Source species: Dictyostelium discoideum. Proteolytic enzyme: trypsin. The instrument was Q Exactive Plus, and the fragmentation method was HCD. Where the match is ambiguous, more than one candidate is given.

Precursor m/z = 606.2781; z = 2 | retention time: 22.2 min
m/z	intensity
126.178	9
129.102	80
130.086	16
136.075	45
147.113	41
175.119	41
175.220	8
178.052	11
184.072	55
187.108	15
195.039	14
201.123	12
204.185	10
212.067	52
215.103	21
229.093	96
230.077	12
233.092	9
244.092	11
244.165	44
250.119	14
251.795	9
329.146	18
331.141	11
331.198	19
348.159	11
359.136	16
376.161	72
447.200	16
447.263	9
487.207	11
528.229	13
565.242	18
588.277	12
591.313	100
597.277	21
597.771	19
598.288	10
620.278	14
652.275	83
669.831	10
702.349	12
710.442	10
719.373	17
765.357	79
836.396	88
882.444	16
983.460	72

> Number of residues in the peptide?
The peptide has 11 residues.

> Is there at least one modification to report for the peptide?
Yes, it has carbamidomethylation on C7.

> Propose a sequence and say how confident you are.
NNFALSC[+57.0215]NGSK 99%

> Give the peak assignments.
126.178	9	n/a
129.102	80	y1-H2O
130.086	16	y1-NH3
136.075	45	n/a
147.113	41	y1
175.119	41	n/a
175.220	8	n/a
178.052	11	n/a
184.072	55	n/a
187.108	15	n/a
195.039	14	n/a
201.123	12	internal LS
204.185	10	n/a
212.067	52	b2-NH3
215.103	21	n/a
229.093	96	b2
230.077	12	n/a
233.092	9	n/a
244.092	11	n/a
244.165	44	n/a
250.119	14	n/a
251.795	9	n/a
329.146	18	n/a
331.141	11	n/a
331.198	19	n/a
348.159	11	n/a
359.136	16	b3-NH3
376.161	72	b3
447.200	16	b4
447.263	9	n/a
487.207	11	n/a
528.229	13	n/a
565.242	18	y5
588.277	12	n/a
591.313	100	n/a
597.277	21	parent-H2O²⁺
597.771	19	parent-NH3²⁺
598.288	10	n/a
620.278	14	n/a
652.275	83	y6
669.831	10	n/a
702.349	12	n/a
710.442	10	n/a
719.373	17	n/a
765.357	79	y7
836.396	88	y8
882.444	16	n/a
983.460	72	y9

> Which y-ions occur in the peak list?
y1, y5, y6, y7, y8 and y9.